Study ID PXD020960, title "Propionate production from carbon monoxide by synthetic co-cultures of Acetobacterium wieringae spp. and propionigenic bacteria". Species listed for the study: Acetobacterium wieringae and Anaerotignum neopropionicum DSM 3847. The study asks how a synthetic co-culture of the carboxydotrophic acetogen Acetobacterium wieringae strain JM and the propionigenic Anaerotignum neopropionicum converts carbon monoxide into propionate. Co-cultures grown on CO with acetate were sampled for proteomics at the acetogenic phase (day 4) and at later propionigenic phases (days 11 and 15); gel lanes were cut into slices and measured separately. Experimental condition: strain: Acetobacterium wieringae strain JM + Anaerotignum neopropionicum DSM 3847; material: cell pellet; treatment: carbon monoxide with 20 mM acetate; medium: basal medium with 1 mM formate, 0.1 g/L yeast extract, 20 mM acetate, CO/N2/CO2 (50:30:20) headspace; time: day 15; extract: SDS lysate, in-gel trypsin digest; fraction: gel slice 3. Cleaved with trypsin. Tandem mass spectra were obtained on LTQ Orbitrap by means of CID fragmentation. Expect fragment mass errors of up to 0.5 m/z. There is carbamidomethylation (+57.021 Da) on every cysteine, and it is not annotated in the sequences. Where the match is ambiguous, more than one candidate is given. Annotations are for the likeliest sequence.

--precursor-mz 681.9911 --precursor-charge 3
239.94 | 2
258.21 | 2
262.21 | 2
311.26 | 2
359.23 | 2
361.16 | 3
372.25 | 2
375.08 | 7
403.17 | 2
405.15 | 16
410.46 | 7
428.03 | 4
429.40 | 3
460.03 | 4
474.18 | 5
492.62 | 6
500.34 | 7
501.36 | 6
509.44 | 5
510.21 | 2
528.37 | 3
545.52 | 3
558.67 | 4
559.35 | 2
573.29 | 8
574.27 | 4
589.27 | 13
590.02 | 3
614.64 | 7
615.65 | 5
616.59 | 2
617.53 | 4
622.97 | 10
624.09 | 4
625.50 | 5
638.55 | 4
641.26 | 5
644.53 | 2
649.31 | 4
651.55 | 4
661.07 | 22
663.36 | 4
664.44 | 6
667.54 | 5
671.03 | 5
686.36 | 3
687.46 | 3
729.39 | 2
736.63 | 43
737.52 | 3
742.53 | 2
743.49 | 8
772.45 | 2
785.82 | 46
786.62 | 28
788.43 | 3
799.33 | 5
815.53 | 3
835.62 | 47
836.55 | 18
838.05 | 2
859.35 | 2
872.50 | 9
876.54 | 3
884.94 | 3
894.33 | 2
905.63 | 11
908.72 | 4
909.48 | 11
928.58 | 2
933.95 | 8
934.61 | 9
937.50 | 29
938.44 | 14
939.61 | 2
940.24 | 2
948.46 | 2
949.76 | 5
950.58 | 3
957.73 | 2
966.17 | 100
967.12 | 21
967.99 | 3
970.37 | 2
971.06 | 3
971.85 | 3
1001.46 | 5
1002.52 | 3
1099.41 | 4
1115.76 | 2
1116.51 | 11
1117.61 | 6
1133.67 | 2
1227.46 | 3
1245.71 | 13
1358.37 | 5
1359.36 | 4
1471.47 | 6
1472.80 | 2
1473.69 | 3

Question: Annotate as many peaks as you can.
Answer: 500.34 (y4) | 743.49 (y6 +NE) | 872.50 (y7 +E) | 1001.46 (y8 +E) | 1116.51 (y9 +D) | 1245.71 (y10 +E) | 736.63 (y12^2 +II) | 785.82 (y13^2 +V) | 835.62 (y14^2 +V) | 937.50 (y16^2 +GM[+15.9949]) | 966.17 (y17^2 +G) | 573.29 (b6) | 928.58 (b9 +IIE) | 258.21 (y2-18) | 1002.52 (y8+i) | 1117.61 (y9+i)

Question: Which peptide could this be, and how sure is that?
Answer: LGGM[+15.9949]VVIIEDEENESHEK
Certainty: 99%